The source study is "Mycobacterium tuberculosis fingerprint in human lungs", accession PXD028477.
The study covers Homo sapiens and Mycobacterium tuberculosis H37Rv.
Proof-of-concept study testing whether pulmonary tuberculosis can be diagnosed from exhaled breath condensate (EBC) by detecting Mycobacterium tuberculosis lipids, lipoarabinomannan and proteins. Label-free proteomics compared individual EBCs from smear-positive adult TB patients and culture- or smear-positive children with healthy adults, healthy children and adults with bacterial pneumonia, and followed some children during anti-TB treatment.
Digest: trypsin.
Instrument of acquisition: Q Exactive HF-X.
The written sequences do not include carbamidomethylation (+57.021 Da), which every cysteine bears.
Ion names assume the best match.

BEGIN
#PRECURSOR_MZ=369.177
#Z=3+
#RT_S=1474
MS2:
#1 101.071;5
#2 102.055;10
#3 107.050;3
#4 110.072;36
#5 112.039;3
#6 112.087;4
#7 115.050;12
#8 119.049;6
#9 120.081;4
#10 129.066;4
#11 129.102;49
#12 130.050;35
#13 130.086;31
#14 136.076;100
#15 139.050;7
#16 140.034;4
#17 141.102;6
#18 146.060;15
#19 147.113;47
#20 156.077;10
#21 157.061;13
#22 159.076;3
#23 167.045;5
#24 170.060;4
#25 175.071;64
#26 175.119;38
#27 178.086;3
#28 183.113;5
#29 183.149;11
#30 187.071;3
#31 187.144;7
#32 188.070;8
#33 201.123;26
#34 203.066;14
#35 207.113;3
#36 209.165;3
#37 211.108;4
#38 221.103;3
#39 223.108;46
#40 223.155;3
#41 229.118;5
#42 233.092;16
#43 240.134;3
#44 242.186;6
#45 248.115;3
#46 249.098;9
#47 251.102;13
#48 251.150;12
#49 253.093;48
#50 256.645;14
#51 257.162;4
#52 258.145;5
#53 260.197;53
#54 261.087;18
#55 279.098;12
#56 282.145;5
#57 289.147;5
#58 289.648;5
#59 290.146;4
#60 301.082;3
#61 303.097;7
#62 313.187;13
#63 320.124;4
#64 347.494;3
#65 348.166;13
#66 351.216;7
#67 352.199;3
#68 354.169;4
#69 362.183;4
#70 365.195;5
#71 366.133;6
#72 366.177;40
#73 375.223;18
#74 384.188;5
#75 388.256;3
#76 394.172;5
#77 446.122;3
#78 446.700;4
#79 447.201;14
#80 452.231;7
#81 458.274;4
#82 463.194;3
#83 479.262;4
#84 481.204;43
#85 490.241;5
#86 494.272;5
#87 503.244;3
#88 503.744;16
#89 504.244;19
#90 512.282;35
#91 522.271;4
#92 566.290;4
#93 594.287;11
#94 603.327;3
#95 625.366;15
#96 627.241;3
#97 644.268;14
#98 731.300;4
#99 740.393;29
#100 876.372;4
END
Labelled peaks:
  110.072 immonium H
  129.102 y1-H2O
  130.086 y1-NH3
  136.076 immonium Y
  147.113 y1
  175.071 a2
  203.066 b2
  242.186 y2-H2O
  256.645 y4²⁺
  260.197 y2
  313.187 y5²⁺
  362.183 y6-NH3²⁺
  366.133 b3
  366.177 internal DLH
  375.223 y3
  452.231 y7²⁺
  479.262 internal LHDL
  481.204 internal DLHD
  494.272 y4-H2O
  512.282 y4
  625.366 y5
  731.300 b6
  740.393 y6
Best match: DSYDLHDLK (high, 99%)
Modified residues: none
Molecular formula: C48H72N12O18
Calculated monoisotopic mass: 1104.5088 Da
Backbone bonds with an ion: 7 of 8
Order not fixed by the main ion series: D1-S2